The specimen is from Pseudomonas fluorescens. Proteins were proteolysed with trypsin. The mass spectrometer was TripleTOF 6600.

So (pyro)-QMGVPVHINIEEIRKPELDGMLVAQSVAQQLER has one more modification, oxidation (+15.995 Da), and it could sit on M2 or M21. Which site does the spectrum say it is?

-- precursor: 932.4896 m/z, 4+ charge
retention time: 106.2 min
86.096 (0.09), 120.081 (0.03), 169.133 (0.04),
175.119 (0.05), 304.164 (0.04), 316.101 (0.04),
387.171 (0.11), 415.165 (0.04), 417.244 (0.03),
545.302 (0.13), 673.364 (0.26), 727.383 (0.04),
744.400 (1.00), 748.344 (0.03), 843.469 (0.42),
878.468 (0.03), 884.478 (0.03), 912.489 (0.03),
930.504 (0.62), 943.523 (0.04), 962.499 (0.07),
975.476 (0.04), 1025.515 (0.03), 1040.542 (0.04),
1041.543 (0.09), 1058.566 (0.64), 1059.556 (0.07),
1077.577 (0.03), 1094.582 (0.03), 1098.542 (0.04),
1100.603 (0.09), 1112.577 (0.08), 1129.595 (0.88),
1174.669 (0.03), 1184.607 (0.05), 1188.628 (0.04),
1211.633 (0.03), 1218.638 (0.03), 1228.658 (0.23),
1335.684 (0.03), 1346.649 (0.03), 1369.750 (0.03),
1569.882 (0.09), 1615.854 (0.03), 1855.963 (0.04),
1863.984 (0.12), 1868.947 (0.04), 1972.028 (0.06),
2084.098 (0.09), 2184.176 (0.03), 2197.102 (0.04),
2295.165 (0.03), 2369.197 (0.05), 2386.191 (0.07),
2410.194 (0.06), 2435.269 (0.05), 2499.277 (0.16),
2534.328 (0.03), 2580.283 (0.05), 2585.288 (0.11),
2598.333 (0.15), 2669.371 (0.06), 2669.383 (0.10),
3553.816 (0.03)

With the modification on M2 there is a fit to b3 at 316.101, b4 at 415.165 and b9 at 975.476; with it on M21 there is not. M2 carries the modification: (pyro)-QM(ox)GVPVHINIEEIRKPELDGMLVAQSVAQQLER.

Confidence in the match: 99%
Fragment matches:
mz,ion
86.096,imm(L/I)
175.119,y1
304.164,y2
316.101,b3
387.171,a4
415.165,b4
417.244,y3
545.302,y4
673.364,y5
727.383,y6-NH3
744.400,y6
748.344,b7
843.469,y7
912.489,y8-H2O
930.504,y8
975.476,b9
1040.542,y9-H2O
1041.543,y9-NH3
1058.566,y9
1112.577,y10-NH3
1129.595,y10
1184.607,b21-H2O²⁺
1211.633,y11-NH3
1228.658,y11
1346.649,b12
1615.854,b14
1863.984,precursor²⁺
1868.947,y17-H2O
2369.197,b21-NH3
2386.191,b21
2435.269,b22-CH4SO
2499.277,b22
2598.333,b23
2669.383,b24